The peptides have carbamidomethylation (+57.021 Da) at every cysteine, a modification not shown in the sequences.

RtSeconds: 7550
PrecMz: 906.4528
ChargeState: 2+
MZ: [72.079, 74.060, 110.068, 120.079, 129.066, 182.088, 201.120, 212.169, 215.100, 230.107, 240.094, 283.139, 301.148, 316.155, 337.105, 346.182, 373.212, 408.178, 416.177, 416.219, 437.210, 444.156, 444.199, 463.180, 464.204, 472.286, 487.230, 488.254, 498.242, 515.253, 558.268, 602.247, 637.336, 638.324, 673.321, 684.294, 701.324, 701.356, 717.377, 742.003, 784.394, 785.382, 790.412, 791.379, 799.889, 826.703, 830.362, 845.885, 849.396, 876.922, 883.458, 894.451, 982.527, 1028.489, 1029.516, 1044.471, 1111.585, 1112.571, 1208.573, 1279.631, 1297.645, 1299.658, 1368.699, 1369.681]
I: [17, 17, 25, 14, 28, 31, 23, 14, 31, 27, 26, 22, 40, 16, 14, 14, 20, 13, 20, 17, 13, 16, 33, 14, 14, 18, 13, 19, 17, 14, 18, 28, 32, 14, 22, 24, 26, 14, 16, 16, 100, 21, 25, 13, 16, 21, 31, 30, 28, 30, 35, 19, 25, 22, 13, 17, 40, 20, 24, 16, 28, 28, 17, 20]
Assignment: VDTQAWEVVFSIFDR
Conf.: confident
Molecular formula: C84H122N20O25
Precursor error: +1.1 ppm
Bond coverage: 10 of 14
Annotated peaks: Imm-V (72.079); Imm-T (74.060); Imm-F (120.079); b2 (215.100); int. TQA-18 (283.139); int. TQA (301.148); b3 (316.155); int. DTQA (416.177); y3 (437.210); b4 (444.199); int. TQAW (487.230); b5 (515.253); y5 (637.336); a6 (673.321); b6-17 (684.294); b6 (701.324); y6 (784.394); y13-18(2+) (790.412); b7 (830.362); y7 (883.458); y8 (982.527); b9 (1028.489); y9 (1111.585); y10-18 (1279.631); y10 (1297.645); y11 (1368.699)

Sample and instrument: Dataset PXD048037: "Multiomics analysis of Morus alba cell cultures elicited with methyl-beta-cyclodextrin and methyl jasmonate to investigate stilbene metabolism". The specimen is from Morus alba. Experimental condition: material: suspension culture cells; extract: total protein, phenol extraction, tryptic digest. Protease used: trypsin. Acquired on 6550 iFunnel Q-TOF LC/MS with CID.